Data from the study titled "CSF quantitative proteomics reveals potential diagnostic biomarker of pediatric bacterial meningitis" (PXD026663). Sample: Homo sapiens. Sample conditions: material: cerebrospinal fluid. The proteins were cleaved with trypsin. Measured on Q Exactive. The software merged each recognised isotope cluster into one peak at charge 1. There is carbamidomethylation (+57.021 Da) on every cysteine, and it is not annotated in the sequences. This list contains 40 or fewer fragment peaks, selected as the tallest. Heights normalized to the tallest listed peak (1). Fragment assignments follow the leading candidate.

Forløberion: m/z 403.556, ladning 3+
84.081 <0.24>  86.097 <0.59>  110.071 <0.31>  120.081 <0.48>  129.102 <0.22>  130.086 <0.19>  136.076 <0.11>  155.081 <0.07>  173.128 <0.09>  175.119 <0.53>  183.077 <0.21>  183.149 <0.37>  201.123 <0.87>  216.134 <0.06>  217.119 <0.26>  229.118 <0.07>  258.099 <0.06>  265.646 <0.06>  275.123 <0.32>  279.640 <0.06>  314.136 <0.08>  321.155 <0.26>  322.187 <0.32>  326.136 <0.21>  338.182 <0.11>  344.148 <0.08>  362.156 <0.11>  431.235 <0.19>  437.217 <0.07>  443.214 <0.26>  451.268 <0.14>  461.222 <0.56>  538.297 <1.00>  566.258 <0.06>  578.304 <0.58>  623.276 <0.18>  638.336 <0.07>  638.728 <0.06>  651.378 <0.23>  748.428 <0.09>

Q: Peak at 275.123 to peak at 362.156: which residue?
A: The separation is 87.033, consistent with serine (S) at residue mass 87.032.

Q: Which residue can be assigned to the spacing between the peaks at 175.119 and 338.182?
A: The separation is 163.063, consistent with tyrosine (Y) at residue mass 163.063.

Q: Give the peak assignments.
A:
  175.119 y1
  338.182 y2
  451.268 y3
  538.297 y4
  651.378 y5
  748.428 y6
  275.123 b2
  362.156 b3
  461.222 b4
  279.640 b5²⁺
  321.155 y2-NH3
  344.148 b3-H2O
  443.214 b4-H2O
  173.128 internal-IS-CO
  201.123 internal-IS
  86.097 imm L/I
  110.071 imm H
  136.076 imm Y

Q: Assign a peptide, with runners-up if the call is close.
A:
* HHSVPISIYR, 0.99

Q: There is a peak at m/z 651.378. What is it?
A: The signal at m/z 651.378 is annotated y5: the last 5 residues (ISIYR), charge 1+.

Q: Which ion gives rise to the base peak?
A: The peak at m/z 538.297 is the ion y4, which here means the last 4 residues (SIYR), charge 1+.

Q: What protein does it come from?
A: Neurexin-3-beta (NRXN3, Q9HDB5), residues 64 to 73.